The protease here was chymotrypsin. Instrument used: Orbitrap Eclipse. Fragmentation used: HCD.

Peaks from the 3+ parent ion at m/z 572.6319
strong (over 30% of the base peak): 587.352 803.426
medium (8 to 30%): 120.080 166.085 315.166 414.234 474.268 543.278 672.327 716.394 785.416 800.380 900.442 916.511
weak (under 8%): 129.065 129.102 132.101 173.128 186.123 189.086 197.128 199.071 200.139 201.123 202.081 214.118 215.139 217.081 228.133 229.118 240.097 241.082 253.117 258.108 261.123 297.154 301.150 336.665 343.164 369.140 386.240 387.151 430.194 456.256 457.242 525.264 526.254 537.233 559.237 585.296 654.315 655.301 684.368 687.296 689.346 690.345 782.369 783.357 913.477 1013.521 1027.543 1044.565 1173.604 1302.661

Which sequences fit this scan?
ISNVEEQLSEIRADL
Confidence: 99%
Competing matches: none close

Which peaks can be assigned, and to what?
y(1) = 132.101, a(2) = 173.128, int. NV-CO = 186.123, int. SE-CO = 189.086, int. SE-H2O = 199.071, b(2) = 201.123, int. SN = 202.081, int. NV = 214.118, int. SE = 217.081, y(2)-H2O = 229.118, int. EQ-H2O = 240.097, int. EQ = 258.108, b(3)-H2O = 297.154, int. SNV = 301.150, b(3) = 315.166, int. NVE = 343.164, int. EEQ-H2O = 369.140, a(4) = 386.240, int. EEQ = 387.151, b(4) = 414.234, int. SNVE = 430.194, y(4)-H2O = 456.256, y(4)-NH3 = 457.242, y(4) = 474.268, b(5)-H2O = 525.264, b(5)-NH3 = 526.254, b(5) = 543.278, y(5) = 587.352, b(6)-H2O = 654.315, b(6)-NH3 = 655.301, b(6) = 672.327, y(6) = 716.394, b(7)-H2O = 782.369, b(7)-NH3 = 783.357, y(7)-H2O = 785.416, b(7) = 800.380, y(7) = 803.426, y(8) = 916.511, y(9)-NH3 = 1027.543, y(9) = 1044.565, y(10) = 1173.604, y(11) = 1302.661

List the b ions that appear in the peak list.
b2, b3, b4, b5, b6 and b7.

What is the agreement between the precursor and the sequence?
The m/z calculates to 572.6319, so the error is +0.1 ppm.